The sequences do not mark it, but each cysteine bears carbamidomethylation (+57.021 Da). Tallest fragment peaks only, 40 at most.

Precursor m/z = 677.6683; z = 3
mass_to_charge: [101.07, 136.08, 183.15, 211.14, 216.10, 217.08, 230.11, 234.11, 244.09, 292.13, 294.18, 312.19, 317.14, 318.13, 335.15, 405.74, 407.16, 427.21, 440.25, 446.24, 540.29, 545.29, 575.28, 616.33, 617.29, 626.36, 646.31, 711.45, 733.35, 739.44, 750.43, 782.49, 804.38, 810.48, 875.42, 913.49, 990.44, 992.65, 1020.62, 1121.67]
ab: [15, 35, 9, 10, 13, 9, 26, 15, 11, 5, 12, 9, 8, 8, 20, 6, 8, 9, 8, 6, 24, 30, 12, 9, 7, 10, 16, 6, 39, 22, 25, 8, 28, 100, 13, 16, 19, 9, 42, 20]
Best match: AAHFLPLYQDAASAEEAAR
Assignment confidence: 0.99
Chemical formula: C90H135N25O29
Monoisotopic mass: 2029.9858 Da
Precursor error: -1.3 ppm
Backbone bonds with an ion: 11 of 18
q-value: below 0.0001
Precursor neutral mass: 2029.983 Da
Marked peaks:
- y4+, 446.24
- y5+, 575.28
- y6+, 646.31
- y7+, 733.35
- y8+, 804.38
- y9+, 875.42
- y10+, 990.44
- b4+, 427.21
- b5+, 540.29
- b7+, 750.43
- b8+, 913.49
- int. AAS, 230.11
- int. YQD, 407.16
- int. PLYQD, 617.29
- imm. Q, 101.07
- imm. Y, 136.08
Apparently also in the isolation window: RVEIQIAPITQS, charge 2, m/z 677.89; its peaks: y2+ 234.11, y3+ 335.15, y5+ 545.29, y6+ 616.33, b5+ 626.36, b6+ 739.44, b7+ 810.48, b9+ 1020.62, b10+ 1121.67

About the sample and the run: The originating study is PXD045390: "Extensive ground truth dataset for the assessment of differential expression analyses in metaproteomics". Enzymatic digestion was performed using trypsin. Spectra from Orbitrap Exploris 480, fragmentation method HCD.